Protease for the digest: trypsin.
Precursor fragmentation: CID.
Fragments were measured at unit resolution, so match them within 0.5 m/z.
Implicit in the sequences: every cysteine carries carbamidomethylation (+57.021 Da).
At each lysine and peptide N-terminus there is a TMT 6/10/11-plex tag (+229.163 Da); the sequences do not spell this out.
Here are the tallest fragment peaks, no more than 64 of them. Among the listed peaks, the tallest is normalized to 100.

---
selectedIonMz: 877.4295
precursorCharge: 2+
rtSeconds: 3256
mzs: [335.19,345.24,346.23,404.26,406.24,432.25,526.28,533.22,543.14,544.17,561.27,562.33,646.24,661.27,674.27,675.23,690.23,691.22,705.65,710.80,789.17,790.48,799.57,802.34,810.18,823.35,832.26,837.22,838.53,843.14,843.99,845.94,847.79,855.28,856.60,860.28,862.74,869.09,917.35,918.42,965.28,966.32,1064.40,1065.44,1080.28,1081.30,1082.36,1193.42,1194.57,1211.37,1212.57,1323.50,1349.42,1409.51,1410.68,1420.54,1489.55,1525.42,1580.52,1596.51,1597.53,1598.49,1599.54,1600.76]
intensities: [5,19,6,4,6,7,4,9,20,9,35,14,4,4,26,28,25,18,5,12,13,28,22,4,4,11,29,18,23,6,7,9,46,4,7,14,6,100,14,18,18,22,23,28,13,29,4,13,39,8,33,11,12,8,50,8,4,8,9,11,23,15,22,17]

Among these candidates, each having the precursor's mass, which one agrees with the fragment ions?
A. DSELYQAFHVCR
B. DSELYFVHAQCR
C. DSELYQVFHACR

The peptide is DSELYQVFHACR (C). b and y ions matched to peaks: 16 for A, 14 for B and 21 for C.

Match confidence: very strong
Ions assigned: 335.19 y2+ | 345.24 b1+ | 404.26 a2+ | 406.24 y3+ | 432.25 b2+ | 526.28 y4-NH3+ | 533.22 a3+ | 543.14 y4+ or b3-H2O+ | 561.27 b3+ | 562.33 b3+ 13C | 646.24 a4+ | 674.27 b4+ | 690.23 y5+ | 705.65 y11++ | 789.17 y6+ | 790.48 b11++ | 837.22 b5+ | 917.35 y7+ | 965.28 b6+ | 1064.40 b7+ | 1080.28 y8+ | 1193.42 y9+ | 1194.57 b8-NH3+ | 1211.37 b8+ | 1409.51 y11+